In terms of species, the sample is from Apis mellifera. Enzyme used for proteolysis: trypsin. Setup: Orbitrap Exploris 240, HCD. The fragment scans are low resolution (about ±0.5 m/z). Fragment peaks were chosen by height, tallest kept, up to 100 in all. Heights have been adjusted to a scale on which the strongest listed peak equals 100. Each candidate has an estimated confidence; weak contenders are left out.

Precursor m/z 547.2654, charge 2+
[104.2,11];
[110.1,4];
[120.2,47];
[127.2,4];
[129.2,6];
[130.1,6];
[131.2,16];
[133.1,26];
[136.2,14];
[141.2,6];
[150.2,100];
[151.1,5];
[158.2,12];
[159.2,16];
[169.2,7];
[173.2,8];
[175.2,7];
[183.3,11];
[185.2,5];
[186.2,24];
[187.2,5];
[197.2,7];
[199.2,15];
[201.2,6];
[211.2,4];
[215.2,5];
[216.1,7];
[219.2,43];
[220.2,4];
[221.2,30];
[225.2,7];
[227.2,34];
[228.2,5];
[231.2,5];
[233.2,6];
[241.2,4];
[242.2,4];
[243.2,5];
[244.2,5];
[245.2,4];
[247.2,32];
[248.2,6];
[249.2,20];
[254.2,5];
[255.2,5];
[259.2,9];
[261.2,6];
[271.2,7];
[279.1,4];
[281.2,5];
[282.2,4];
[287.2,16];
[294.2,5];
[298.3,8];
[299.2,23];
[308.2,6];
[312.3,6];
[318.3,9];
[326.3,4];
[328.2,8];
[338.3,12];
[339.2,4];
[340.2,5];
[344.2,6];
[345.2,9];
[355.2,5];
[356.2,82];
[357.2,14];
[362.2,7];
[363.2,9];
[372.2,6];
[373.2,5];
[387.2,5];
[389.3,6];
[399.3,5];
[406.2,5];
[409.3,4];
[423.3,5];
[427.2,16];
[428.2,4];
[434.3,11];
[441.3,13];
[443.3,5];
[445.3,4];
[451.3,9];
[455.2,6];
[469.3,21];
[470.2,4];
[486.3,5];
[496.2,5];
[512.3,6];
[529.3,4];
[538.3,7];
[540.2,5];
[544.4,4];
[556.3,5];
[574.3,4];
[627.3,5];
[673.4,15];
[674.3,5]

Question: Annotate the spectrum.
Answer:
150.2: y1
120.2: imm F
219.2: a2
247.2: b2
221.2: y2
673.4: b6
104.2: imm M
318.3: b3
308.2: y3
674.3: b6 13C
544.4: b5

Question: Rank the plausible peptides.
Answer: VFAPEEISAM
Match probability: 0.99

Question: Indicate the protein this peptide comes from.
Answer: Endoplasmic reticulum chaperone BIP (Hsc70-3, A0A7M6URI6), residues 141 to 150.